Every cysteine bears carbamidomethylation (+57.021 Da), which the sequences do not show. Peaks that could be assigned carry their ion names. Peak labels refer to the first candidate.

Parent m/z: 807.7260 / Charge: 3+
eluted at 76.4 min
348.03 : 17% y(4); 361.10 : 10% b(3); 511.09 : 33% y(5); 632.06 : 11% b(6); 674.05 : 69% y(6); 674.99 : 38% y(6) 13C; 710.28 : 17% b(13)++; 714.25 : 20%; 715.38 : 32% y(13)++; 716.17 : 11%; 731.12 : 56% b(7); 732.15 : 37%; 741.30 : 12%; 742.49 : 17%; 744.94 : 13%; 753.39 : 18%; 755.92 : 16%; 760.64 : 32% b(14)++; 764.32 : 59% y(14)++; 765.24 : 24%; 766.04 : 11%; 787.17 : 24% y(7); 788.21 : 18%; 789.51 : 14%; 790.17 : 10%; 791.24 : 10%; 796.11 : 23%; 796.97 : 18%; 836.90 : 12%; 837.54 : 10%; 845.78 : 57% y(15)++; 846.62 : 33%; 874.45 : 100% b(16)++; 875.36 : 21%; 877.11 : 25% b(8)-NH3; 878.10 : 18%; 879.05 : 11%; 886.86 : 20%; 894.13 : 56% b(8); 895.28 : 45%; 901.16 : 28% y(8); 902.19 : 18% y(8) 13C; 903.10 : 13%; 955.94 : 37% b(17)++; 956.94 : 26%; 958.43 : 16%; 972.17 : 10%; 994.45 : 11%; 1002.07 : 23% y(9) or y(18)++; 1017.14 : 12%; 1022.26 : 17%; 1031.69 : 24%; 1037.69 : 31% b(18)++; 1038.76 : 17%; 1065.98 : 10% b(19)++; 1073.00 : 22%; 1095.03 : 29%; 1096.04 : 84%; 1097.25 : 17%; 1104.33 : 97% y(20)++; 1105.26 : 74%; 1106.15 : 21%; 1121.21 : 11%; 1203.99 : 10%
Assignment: NVFGDVVYPEVEATNLYYGGSK - 99%
Modified residues: none
Formula: C111H161N25O36
Calculated monoisotopic mass: 2420.1536 Da
Intensity explained: 51%
Precursor neutral mass: 2420.156 Da

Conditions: Protease: trypsin. MS2 fragmentation method: CID. The fragment scans are low resolution (about ±0.5 m/z).